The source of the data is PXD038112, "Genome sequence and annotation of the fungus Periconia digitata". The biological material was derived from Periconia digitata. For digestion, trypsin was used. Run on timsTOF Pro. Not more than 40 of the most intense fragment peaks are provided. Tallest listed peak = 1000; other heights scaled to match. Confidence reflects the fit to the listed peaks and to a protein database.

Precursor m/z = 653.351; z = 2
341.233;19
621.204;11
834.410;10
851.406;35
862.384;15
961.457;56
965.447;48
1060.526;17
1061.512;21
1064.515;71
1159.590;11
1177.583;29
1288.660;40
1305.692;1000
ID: KIVNC(+57.02)SC(+57.02)VVVK [99%]
Mods: carbamidomethylation on C5 and carbamidomethylation on C7 | Elemental formula: C55H100N16O16S2 | Calculated monoisotopic mass: 1304.6945 Da | Bond coverage: 7 of 10 | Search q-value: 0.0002 | Protein match: 40S ribosomal protein S12 (PDIGIT_LOCUS6139, A0A9W4UF03) | Observed mass: 1304.687 Da | Residues whose order the peaks leave open: K1-I2, C5-C7
Explained peaks:
  851.406 y7
  862.384 b7
  961.457 b8
  965.447 y8
  1060.526 b9
  1064.515 y9
  1159.590 b10
  1305.692 precursor